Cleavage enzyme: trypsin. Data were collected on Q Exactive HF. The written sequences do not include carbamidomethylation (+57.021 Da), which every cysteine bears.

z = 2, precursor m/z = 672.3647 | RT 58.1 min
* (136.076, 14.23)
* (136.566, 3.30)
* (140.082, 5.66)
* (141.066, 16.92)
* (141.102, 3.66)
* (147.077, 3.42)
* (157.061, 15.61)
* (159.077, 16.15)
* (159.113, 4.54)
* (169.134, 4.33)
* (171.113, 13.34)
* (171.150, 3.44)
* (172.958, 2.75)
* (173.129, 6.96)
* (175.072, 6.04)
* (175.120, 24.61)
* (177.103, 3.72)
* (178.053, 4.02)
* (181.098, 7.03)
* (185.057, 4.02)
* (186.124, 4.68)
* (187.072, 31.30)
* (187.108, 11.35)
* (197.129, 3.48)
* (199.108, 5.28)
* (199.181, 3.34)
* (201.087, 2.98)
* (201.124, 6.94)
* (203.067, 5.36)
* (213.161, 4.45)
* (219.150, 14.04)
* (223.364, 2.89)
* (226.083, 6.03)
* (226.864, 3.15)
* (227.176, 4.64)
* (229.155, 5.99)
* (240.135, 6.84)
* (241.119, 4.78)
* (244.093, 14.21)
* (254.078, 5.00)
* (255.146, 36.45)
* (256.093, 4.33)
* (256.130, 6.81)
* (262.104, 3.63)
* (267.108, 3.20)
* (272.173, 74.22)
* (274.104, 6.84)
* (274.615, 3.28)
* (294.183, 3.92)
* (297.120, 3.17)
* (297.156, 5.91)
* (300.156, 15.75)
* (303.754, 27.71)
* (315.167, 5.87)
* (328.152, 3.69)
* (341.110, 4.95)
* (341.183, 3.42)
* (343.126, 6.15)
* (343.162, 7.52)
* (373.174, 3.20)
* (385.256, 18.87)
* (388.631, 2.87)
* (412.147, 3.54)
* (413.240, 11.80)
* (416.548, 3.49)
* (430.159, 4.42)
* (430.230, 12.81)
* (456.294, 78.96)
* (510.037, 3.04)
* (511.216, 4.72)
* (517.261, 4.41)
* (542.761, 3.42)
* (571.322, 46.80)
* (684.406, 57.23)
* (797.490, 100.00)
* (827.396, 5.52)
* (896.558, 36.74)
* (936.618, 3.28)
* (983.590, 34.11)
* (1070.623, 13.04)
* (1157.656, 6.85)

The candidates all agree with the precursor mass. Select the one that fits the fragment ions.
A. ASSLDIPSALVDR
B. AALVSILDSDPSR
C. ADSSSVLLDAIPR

Chosen: C (ADSSSVLLDAIPR).

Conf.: 99%
What each peak is:
internal-SS-CO	147.08
internal-SS-H2O	157.06
a2+	159.08
internal-SV-CO	159.11
internal-SS	175.07
y1+	175.12
internal-DS-H2O	185.06
b2+	187.07
internal-SV	187.11
internal-LL-CO	199.18
internal-DS	203.07
internal-VL	213.16
internal-LL	227.18
internal-SSS-H2O	244.09
y2-NH3+	255.15
b3-H2O+	256.09
internal-SSS	262.10
y2+	272.17
b3+	274.10
internal-LDA	300.16
b4-H2O+	343.13
y3+	385.26
internal-LLDA	413.24
b5-H2O+	430.16
y4+	456.29
y5+	571.32
y6+	684.41
y7+	797.49
y8+	896.56
y9+	983.59
y10+	1070.62
y11+	1157.66